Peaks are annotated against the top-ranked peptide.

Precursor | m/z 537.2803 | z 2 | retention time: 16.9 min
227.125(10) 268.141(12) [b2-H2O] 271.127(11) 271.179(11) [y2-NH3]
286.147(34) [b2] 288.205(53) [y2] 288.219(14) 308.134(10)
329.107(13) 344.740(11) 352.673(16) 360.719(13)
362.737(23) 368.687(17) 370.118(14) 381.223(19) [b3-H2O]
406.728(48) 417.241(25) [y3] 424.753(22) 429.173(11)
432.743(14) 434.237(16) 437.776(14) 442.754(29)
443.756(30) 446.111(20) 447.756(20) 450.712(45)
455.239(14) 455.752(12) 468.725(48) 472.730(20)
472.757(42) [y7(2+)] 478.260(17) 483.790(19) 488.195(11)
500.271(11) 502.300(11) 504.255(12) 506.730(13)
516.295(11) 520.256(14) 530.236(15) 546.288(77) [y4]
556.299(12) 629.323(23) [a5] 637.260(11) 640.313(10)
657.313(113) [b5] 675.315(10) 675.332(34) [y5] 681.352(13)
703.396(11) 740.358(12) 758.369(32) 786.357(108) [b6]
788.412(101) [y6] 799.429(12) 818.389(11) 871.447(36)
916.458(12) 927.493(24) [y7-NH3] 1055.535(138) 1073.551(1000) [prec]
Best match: ERLEEELR
Confidence: low, 50%
Not ruled out: ERELEEIR (low, 45%)
Another sequence also explains some of the peaks.
Neutral mass: 1072.546 Da

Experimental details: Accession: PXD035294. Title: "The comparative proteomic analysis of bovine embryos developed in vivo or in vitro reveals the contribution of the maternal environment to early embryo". organism=Bos taurus. The study compares the proteome of bovine embryos developed in vivo (recovered from superovulated, inseminated donors) with embryos produced in vitro, to assess the maternal contribution to early development. Pools of 4 grade-1 embryos at five stages (4-6 cell, 8-12 cell, morula, compact morula, blastocyst) were analysed by label-free quantitative nanoLC-MS/MS, with 3-4 pools per origin and stage. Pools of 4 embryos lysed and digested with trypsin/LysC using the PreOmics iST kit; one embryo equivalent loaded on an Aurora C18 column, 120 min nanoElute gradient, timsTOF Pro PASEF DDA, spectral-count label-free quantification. The protease used was trypsin. Instrument for these spectra: timsTOF.